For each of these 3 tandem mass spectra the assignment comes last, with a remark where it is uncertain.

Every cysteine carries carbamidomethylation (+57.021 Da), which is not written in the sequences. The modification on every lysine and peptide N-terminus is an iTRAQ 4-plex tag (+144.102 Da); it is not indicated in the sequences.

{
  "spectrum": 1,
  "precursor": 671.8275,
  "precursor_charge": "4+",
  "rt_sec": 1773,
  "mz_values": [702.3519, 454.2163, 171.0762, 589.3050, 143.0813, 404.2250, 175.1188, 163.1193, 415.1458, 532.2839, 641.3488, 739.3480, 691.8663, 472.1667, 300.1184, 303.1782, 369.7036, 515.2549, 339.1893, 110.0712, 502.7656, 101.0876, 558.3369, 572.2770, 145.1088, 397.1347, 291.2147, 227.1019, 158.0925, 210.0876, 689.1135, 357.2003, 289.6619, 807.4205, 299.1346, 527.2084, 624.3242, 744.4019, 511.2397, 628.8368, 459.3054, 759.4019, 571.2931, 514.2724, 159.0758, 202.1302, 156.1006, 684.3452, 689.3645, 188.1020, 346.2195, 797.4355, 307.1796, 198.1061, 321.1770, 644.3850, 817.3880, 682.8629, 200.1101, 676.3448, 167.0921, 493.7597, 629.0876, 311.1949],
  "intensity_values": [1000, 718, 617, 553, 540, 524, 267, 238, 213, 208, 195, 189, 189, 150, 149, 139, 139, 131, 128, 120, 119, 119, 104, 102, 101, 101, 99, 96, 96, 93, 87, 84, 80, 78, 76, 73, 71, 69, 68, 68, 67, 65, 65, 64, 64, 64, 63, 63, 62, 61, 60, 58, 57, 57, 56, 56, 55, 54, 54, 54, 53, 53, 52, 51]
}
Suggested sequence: unassigned

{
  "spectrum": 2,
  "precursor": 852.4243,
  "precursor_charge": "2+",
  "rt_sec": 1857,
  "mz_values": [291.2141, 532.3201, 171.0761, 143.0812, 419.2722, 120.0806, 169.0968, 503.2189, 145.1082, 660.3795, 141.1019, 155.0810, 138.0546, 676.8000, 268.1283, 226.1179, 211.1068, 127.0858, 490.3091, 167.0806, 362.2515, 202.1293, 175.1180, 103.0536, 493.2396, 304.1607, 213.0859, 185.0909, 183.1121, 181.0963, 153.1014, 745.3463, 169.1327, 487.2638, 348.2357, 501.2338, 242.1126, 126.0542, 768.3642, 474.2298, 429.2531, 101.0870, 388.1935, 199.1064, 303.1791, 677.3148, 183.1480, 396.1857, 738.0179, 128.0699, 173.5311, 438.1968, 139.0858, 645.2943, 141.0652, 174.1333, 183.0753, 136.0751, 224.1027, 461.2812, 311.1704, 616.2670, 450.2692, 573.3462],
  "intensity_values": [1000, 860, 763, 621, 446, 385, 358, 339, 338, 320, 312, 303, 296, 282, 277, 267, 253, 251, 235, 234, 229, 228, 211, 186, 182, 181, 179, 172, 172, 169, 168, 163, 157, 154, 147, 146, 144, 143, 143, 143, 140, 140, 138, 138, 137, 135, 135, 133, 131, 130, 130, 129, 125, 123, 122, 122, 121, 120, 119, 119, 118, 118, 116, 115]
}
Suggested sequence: DQDLEPGAPSMGAK - tentative
Fragment matches: 291.2141: y1, 362.2515: y2, 419.2722: y3, 388.1935: b2, 503.2189: b3, 745.3463: b5, 145.1082: intact tag

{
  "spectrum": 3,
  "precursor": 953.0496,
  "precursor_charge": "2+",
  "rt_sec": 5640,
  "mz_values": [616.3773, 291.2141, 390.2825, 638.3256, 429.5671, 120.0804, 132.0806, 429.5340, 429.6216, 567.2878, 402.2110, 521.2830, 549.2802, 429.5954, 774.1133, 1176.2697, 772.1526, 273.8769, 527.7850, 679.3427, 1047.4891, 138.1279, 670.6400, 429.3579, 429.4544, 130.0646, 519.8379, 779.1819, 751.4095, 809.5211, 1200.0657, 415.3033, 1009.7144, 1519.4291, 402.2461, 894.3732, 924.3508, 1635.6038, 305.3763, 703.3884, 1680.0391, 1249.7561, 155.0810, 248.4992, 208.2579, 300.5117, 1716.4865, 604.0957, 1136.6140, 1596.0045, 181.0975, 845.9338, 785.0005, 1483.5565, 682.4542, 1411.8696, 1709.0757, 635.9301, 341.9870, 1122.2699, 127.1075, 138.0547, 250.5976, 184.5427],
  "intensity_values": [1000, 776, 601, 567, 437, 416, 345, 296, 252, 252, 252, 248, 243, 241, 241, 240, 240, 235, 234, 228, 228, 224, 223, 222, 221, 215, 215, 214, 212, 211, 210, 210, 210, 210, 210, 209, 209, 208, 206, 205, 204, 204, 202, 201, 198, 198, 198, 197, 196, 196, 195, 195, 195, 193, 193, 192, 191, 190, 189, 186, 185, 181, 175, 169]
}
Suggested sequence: TSSFALNLPTLPEVK - fairly confident
Fragment matches: 291.2141: y1, 390.2825: y2, 616.3773: y4, 567.2878: b4, 638.3256: b5, 751.4095: b6, 1249.7561: y10-H2O, 402.2110: b3-H2O, 549.2802: b4-H2O, 120.0804: F immonium

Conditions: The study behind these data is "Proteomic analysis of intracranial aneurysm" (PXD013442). Sample: Homo sapiens. Conditions of this sample: material: brain vessel tissue; groups in itraq mix: control and three intracranial aneurysm subgroups (pooled). Proteolysis was carried out with trypsin. Fragment spectra were generated by HCD and measured on LTQ Orbitrap.